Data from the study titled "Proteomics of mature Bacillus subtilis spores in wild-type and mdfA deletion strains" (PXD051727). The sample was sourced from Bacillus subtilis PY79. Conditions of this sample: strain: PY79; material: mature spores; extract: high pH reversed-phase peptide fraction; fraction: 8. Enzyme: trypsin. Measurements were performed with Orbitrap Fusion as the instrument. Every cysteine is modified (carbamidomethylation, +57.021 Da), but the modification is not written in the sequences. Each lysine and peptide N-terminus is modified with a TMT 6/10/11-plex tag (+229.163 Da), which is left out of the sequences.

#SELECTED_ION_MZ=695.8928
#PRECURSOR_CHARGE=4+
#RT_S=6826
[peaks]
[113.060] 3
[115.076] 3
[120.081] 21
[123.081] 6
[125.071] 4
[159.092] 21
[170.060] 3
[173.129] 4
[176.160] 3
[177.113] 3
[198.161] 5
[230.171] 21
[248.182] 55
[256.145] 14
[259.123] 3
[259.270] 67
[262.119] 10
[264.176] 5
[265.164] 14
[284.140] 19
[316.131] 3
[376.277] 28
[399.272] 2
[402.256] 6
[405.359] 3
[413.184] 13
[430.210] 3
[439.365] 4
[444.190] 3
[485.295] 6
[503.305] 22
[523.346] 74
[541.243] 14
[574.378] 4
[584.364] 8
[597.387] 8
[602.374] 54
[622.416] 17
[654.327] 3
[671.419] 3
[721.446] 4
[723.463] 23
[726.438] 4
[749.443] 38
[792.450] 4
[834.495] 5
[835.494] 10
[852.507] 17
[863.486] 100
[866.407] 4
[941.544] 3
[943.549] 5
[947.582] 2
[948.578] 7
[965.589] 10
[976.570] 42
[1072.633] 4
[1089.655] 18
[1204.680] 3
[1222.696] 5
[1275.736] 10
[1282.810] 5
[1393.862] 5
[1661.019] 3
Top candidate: TATVFNIIWPWEQLETVFK
ID confidence: 0.99
Not ruled out: none in contention
Mass error: +2.4 ppm; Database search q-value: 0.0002; Protein: Uncharacterized FAD-linked oxidoreductase YvdP (yvdP, O06997); Taxon: Bacillus subtilis; Observed mass: 2779.542 Da
Annotated peaks: y1 (376.277), y2 (523.346), y3 (622.416), y4 (723.463), y5 (852.507), y6 (965.589), y8 (1222.696), b2 (402.256), b3 (503.305), b4 (602.374), b5 (749.443), b6 (863.486), b7 (976.570), b8 (1089.655), b9 (1275.736), y5-H2O (834.495), y6-H2O (947.582), y8-H2O (1204.680), b3-H2O (485.295), b4-H2O (584.364), b8-NH3 (1072.633), a4 (574.378), a5 (721.446), a6 (835.494), a7 (948.578), internal-WP-CO (256.145), internal-FN (262.119), internal-WP (284.140), internal-WE (316.131), internal-PWE (413.184), internal-WEQ (444.190), internal-PWEQ (541.243), internal-PWEQL (654.327), imm F (120.081), imm W (159.092), tag ion (230.171)